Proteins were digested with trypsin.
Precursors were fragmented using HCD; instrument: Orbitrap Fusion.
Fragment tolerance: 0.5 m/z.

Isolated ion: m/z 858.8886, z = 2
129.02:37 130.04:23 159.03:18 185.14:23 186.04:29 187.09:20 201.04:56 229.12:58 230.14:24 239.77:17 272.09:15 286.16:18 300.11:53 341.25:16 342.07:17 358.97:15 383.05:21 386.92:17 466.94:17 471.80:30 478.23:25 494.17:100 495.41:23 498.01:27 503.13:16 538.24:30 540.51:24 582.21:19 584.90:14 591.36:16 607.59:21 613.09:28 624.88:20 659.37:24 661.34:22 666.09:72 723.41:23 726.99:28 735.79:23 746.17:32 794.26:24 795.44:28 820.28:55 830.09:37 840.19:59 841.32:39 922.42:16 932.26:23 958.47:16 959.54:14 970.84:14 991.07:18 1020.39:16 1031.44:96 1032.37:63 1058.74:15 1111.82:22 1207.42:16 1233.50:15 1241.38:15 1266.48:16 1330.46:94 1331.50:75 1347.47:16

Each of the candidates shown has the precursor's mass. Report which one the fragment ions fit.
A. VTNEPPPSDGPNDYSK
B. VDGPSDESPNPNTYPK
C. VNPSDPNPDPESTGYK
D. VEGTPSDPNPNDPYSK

Answer D: VEGTPSDPNPNDPYSK. Matched fragment ions of the b and y series: 4 for A, 2 for B, 0 for C and 10 for D.

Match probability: 0.99
Explained peaks: y4 at 494.17 | y7 at 820.28 | y9 at 1031.44 | y11 at 1233.50 | y12 at 1330.46 | y12 2+ at 666.09 | b2 at 229.12 | b3 at 286.16 | y1-H2O at 129.02 | a2 at 201.04 | y9 M+1 at 1032.37 | y12 M+1 at 1331.50